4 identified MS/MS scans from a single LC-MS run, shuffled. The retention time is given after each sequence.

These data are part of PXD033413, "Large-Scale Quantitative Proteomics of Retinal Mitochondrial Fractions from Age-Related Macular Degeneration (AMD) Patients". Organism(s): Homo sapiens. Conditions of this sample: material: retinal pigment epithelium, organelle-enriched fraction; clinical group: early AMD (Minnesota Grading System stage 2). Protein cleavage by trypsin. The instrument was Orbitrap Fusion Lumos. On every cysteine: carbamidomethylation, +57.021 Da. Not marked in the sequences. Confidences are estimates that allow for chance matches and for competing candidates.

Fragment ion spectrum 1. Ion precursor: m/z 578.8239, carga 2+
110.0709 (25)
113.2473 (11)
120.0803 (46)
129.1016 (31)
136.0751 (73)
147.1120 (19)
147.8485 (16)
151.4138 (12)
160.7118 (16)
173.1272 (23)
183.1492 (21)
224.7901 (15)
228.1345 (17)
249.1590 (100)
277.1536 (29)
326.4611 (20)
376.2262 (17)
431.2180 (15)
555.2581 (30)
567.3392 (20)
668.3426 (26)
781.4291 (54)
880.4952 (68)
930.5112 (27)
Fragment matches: y1 +K 147.1120; y4 +CFT 555.2581; y5 +L 668.3426; y6 +L 781.4291; y7 +V 880.4952; b2 +YI 277.1536; b3 +V 376.2262; y1-H2O 129.1016; a2 249.1590; immonium F 120.0803; immonium Y 136.0751
Sequences that fit:
* YIVLLCFTK | 99%
Recorded at 113.7 min

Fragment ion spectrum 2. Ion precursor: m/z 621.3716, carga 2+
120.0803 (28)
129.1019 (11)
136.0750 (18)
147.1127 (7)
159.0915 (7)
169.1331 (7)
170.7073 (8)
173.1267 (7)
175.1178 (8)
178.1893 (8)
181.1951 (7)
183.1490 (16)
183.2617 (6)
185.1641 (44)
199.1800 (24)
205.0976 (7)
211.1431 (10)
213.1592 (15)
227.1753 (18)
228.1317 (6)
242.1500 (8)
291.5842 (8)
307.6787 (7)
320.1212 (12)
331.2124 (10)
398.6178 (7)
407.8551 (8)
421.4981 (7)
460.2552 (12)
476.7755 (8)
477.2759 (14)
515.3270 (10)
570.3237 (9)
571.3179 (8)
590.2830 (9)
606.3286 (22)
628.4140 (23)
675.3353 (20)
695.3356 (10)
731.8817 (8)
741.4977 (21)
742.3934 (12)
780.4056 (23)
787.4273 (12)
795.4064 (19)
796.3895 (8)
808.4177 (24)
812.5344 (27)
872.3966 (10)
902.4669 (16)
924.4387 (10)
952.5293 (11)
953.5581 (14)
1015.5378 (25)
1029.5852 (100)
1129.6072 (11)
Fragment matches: y1 +R 175.1178; y3 +GV 331.2124; y5 +AL 515.3270; y6 +L 628.4140; y7 +L 741.4977; y8 +A 812.5344; y10 +GC 1029.5852; b2 +LV 213.1592; a2 185.1641; int ALG 242.1500
Sequences that fit:
* LVGCALLALGVR | 99%
Recorded at 110.9 min

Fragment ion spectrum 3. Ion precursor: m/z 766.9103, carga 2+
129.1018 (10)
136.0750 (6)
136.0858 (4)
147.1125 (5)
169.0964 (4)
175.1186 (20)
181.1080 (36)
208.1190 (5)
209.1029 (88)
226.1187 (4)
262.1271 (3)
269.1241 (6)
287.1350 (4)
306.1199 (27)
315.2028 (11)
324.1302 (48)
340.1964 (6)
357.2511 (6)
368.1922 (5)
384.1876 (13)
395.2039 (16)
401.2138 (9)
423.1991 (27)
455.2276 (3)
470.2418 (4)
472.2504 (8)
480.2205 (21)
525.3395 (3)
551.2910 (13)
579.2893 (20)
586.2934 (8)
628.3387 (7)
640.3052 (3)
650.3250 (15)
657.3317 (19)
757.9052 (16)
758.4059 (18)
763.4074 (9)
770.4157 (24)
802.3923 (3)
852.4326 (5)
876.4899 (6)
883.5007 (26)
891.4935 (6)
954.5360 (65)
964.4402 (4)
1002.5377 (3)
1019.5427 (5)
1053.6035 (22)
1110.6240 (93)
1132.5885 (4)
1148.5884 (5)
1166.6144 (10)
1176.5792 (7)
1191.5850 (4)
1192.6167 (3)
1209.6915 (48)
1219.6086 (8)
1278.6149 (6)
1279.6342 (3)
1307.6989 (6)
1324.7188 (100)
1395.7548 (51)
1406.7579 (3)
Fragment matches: y1 +R 175.1186; y3 +PE 401.2138; y4 +A 472.2504; y5 +N 586.2934; y6 +A 657.3317; y7 +L 770.4157; y8 +L 883.5007; y9 +A 954.5360; y10 +V 1053.6035; y11 +G 1110.6240; y12 +V 1209.6915; y13 +D 1324.7188; y14 +A 1395.7548; b2 +HA 209.1029; b3 +D 324.1302; b4 +V 423.1991; b5 +G 480.2205; b6 +V 579.2893; b7 +A 650.3250; b8 +L 763.4074; b9 +L 876.4899; y2-NH3 287.1350; y3-NH3 384.1876; y4-NH3 455.2276; y6-NH3 640.3052; y13-NH3 1307.6989; b3-H2O 306.1199; a2 181.1080; a4 395.2039; a6 551.2910; precursor-H2O 2+ 757.9052; int AP 169.0964; precursor-H2O 2+ iso1 758.4059
Sequences that fit:
* HADVGVALLANAPER | 99%
Another precursor seems to contribute: GPNVFQGYLKDPAK, charge 2, m/z 767.40; its peaks: y1 147.1125; b3 269.1241; y3 315.2028; b4 368.1922; y8 891.4935; y10 1166.6144; b11 1219.6086
Recorded at 61.7 min

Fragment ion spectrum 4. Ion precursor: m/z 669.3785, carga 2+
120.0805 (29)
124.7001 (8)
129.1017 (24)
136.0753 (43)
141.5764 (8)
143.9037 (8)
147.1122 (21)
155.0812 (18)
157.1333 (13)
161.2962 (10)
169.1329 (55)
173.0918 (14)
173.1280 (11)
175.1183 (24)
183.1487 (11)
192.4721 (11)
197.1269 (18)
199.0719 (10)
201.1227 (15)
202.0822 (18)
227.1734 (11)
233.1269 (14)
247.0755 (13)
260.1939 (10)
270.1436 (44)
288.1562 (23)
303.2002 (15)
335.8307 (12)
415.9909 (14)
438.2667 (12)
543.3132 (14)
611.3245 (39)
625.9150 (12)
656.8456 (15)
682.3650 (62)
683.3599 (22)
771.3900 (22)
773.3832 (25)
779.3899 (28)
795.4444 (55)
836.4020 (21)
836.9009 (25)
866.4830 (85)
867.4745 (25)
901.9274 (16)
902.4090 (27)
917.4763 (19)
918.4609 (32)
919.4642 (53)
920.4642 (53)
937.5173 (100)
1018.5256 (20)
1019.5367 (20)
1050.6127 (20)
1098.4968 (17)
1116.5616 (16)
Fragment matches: y1 +R 175.1183; y5 611.3245; y6 +A 682.3650; y7 +I 795.4444; y8 +A 866.4830; y9 +A 937.5173; y10 +L 1050.6127; b3 +SSL 288.1562; b6 +LAA 543.3132; b3-H2O 270.1436
Sequences that fit:
* SSLLAAIAGELHR | 99%
Recorded at 109.8 min